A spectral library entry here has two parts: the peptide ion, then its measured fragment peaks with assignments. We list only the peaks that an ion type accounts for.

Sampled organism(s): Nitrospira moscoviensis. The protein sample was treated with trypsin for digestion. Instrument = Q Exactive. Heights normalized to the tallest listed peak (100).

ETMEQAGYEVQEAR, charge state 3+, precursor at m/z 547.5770
- [129.07, 5] (int AG)
- [136.08, 100] (Y immonium)
- [158.09, 6] (y1-NH3)
- [172.11, 2] (int QA-CO)
- [175.12, 22] (y1)
- [193.10, 16] (int GY-CO)
- [200.10, 4] (int QA)
- [203.10, 3] (a2)
- [205.10, 2] (int TM-CO)
- [213.09, 9] (b2-H2O)
- [221.09, 7] (int GY)
- [228.13, 5] (int VQ)
- [229.13, 6] (y2-NH3)
- [230.11, 2] (int EQ-CO)
- [231.10, 5] (b2)
- [233.09, 6] (int TM)
- [240.10, 13] (int EQ-H2O)
- [243.13, 6] (y4-H2O²⁺)
- [246.15, 40] (y2)
- [252.13, 2] (y4²⁺)
- [257.12, 2] (int QAG)
- [258.11, 11] (int EQ)
- [261.09, 16] (int ME)
- [265.12, 4] (int YE-CO)
- [292.13, 2] (int AGY)
- [293.11, 8] (int YE)
- [301.67, 2] (y5²⁺)
- [311.13, 7] (int EQA-H2O)
- [329.15, 3] (int EQA)
- [344.13, 12] (b3-H2O)
- [350.13, 4] (int GYE)
- [358.17, 2] (y3-NH3)
- [362.14, 3] (b3)
- [371.14, 3] (int MEQ-H2O)
- [375.20, 22] (y3)
- [389.15, 9] (int MEQ)
- [473.17, 8] (b4-H2O)
- [485.25, 7] (y4-H2O)
- [486.23, 15] (y4-NH3)
- [491.18, 3] (b4)
- [503.26, 55] (y4)
- [601.23, 6] (b5-H2O)
- [602.32, 48] (y5)
- [619.23, 5] (b5)
- [672.26, 5] (b6-H2O)
- [713.36, 11] (y6-H2O)
- [729.28, 5] (b7-H2O)
- [731.36, 31] (y6)
- [747.30, 4] (b7)
- [894.43, 8] (y7)
- [951.45, 9] (y8)
Confidence: 99%

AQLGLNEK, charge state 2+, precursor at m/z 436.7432
- [84.04, 12] (E-H2O immonium)
- [84.08, 40] (K-NH3 immonium)
- [86.10, 100] (L/I immonium)
- [101.07, 21] (Q immonium)
- [102.05, 7] (E immonium)
- [129.10, 63] (y1-H2O)
- [130.09, 16] (y1-NH3)
- [147.11, 32] (y1)
- [183.08, 35] (b2-NH3)
- [200.10, 46] (b2)
- [258.14, 9] (y2-H2O)
- [276.15, 7] (y2)
- [285.15, 5] (int GLN)
- [373.17, 7] (y3-NH3)
- [390.19, 15] (y3)
- [392.21, 4] (y7-H2O²⁺)
- [560.30, 17] (y5)
- [673.38, 20] (y6)
Confidence: 98%

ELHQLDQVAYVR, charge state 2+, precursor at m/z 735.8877
- [102.06, 4] (a1)
- [110.07, 100] (H immonium)
- [112.09, 3] (R-NH3 immonium)
- [136.07, 17] (Y immonium)
- [158.09, 3] (y1-NH3)
- [175.12, 35] (y1)
- [214.15, 4] (int QL-CO)
- [215.14, 10] (a2)
- [223.15, 3] (int LH-CO)
- [225.12, 2] (b2-H2O)
- [235.14, 3] (int YV-CO)
- [242.15, 6] (int QL)
- [244.09, 5] (int DQ)
- [251.15, 7] (int LH)
- [257.16, 5] (y2-NH3)
- [263.14, 4] (int YV)
- [274.19, 5] (y2)
- [357.17, 2] (int QLD)
- [362.18, 29] (b3-H2O)
- [379.21, 13] (int LHQ)
- [380.19, 33] (b3)
- [420.22, 3] (y3-NH3)
- [437.25, 8] (y3)
- [490.24, 12] (b4-H2O)
- [494.23, 4] (int HQLD)
- [508.28, 9] (y4)
- [537.29, 4] (y9-H2O²⁺)
- [603.33, 2] (b5-H2O)
- [605.82, 2] (y10-H2O²⁺)
- [607.35, 7] (y5)
- [614.82, 24] (y10²⁺)
- [726.88, 5] (prec-H2O²⁺)
- [727.37, 4] (prec-NH3²⁺)
- [850.44, 34] (y7)
- [963.52, 47] (y8)
- [1074.55, 14] (y9-NH3)
- [1091.58, 44] (y9)
Confidence: 99%

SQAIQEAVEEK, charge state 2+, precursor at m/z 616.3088
- [86.10, 32] (L/I immonium)
- [101.07, 6] (Q immonium)
- [102.05, 2] (E immonium)
- [129.10, 23] (y1-H2O)
- [130.09, 11] (y1-NH3)
- [143.12, 1] (int AV-CO)
- [147.11, 28] (y1)
- [157.13, 8] (int AI-CO)
- [171.11, 2] (int AV)
- [173.09, 1] (int EA-CO)
- [183.08, 1] (int EA-H2O)
- [185.13, 5] (int AI)
- [188.10, 4] (a2)
- [198.09, 4] (b2-H2O)
- [199.07, 14] (b2-NH3)
- [200.10, 2] (int QA)
- [201.09, 4] (int EA)
- [201.12, 1] (int VE-CO)
- [216.10, 100] (b2)
- [229.12, 3] (int VE)
- [240.10, 1] (int QE-H2O)
- [241.08, 1] (int EE-H2O)
- [242.15, 4] (int IQ)
- [258.11, 8] (int QE)
- [258.14, 9] (y2-H2O)
- [259.09, 3] (int EE)
- [269.12, 2] (b3-H2O)
- [270.11, 11] (b3-NH3)
- [276.15, 12] (y2)
- [282.14, 2] (int EAV-H2O)
- [287.13, 58] (b3)
- [300.15, 4] (int EAV)
- [311.13, 2] (int QEA-H2O)
- [313.18, 5] (int QAI)
- [329.14, 10] (int QEA)
- [358.16, 2] (int VEE)
- [371.19, 3] (int IQE)
- [382.21, 2] (b4-H2O)
- [383.19, 4] (b4-NH3)
- [387.19, 17] (y3-H2O)
- [405.20, 12] (y3)
- [407.70, 3] (y7-H2O²⁺)
- [428.21, 3] (int QEAV)
- [429.20, 2] (int EAVE)
- [442.23, 6] (int AIQE)
- [486.25, 1] (y4-H2O)
- [504.26, 10] (y4)
- [563.78, 2] (y10-H2O²⁺)
- [575.30, 16] (y5)
- [686.33, 4] (y6-H2O)
- [704.34, 11] (y6)
- [814.39, 7] (y7-H2O)
- [815.38, 15] (y7-NH3)
- [832.40, 14] (y7)
- [945.48, 10] (y8)
- [1016.52, 17] (y9)
Confidence: 99%

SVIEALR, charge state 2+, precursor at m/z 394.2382
- [60.05, 6] (a1)
- [72.08, 28] (V immonium)
- [84.05, 4] (E-H2O immonium)
- [86.10, 99] (L/I immonium)
- [102.06, 2] (E immonium)
- [112.09, 4] (R-NH3 immonium)
- [157.13, 2] (int AL-CO)
- [158.09, 4] (y1-NH3)
- [159.11, 100] (a2)
- [173.09, 2] (int EA-CO)
- [175.12, 26] (y1)
- [185.13, 2] (int AL)
- [187.11, 19] (b2)
- [201.09, 2] (int EA)
- [215.14, 6] (int IE-CO)
- [243.13, 6] (int IE)
- [271.18, 4] (y2-NH3)
- [288.20, 2] (y2)
- [314.17, 6] (int IEA)
- [342.21, 4] (y3-NH3)
- [359.24, 19] (y3)
- [470.27, 2] (y4-H2O)
- [488.28, 20] (y4)
- [601.37, 26] (y5)
Confidence: 99%